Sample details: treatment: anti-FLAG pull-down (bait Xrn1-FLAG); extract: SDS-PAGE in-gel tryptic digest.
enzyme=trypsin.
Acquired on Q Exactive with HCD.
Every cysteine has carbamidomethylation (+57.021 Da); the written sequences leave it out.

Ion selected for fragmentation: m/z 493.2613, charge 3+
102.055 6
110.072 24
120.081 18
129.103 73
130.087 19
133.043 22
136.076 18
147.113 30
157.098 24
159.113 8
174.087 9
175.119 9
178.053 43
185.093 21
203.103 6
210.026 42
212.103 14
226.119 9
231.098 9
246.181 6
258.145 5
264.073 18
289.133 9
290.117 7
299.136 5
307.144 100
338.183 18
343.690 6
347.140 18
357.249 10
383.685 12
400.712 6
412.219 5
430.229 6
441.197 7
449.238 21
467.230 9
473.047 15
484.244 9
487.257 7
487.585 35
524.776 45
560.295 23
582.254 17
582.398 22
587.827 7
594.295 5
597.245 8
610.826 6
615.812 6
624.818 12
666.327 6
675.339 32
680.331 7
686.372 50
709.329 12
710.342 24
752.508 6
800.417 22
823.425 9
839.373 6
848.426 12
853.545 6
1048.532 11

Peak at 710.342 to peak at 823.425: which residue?
For a gap of 113.083, the match is leucine or isoleucine (L/I), with residue mass 113.084.

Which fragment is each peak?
{"175.12": "y1 +R", "338.18": "y2 +Y", "467.23": "y3 +E", "582.25": "y4 +D", "710.34": "y5 +K", "823.43": "y6 +L", "412.22": "y6(2+)", "1048.53": "y8 +PQ", "524.78": "y8(2+)", "560.30": "y9(2+) +A", "624.82": "y10(2+) +E", "675.34": "y11(2+) +T", "430.23": "b4", "615.81": "y10-H2O(2+)", "666.33": "y11-H2O(2+)", "487.26": "precursor-H2O(3+)", "487.59": "precursor-NH3(3+)", "102.06": "imm(E)", "136.08": "imm(Y)"}

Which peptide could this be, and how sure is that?
KTEAPQLKDEYR (confidence 0.99)

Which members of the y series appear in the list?
y1, y2, y3, y4, y5, y6, y8, y9, y10 and y11.